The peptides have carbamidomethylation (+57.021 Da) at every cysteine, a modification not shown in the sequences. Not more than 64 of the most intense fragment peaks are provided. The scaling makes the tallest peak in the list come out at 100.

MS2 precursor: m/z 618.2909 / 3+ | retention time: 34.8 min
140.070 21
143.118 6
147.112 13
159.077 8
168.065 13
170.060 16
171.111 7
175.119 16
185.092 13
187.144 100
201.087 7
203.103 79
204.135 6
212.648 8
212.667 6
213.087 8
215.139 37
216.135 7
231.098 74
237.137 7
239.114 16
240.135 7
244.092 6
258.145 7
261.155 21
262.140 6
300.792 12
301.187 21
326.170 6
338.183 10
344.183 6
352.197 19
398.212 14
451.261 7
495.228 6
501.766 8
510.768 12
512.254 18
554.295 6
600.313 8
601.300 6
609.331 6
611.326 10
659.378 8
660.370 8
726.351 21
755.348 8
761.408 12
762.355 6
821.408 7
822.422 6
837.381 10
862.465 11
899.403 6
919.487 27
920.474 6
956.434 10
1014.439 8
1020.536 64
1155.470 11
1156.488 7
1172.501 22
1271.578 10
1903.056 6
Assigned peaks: 147.112 y1, 203.103 a2, 213.087 b2-H2O, 231.098 b2, 240.135 internal-VGT-H2O, 258.145 internal-VGT, 261.155 y2, 326.170 b3-H2O, 338.183 internal-THV, 344.183 b3, 352.197 internal-ITH, 398.212 y3, 495.228 y4-NH3, 512.254 y4, 611.326 y5, 726.351 y6, 755.348 y13^2, 821.408 b8-H2O, 837.381 y7-NH3, 1014.439 y8, 1155.470 y10-NH3, 1172.501 y10, 1271.578 y11
Potential peptides:
  TEITHVGTCQDVNHNK (99%)
PTMs: only the fixed ones
Calculated mass: 1851.8534 Da
Mass error: -1.3 ppm
Share of listed intensity explained: 41%
Species: Rattus norvegicus

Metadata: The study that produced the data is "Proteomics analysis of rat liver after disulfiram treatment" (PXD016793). The sample material stems from Rattus norvegicus. Sample conditions: strain: Sprague-Dawley; material: liver; treatment: none (standard diet alone); dose: 0 mg/kg body weight; medium: standard diet; time: 12 weeks. Enzyme used for proteolysis: trypsin. How were the spectra acquired? On Q Exactive, using HCD.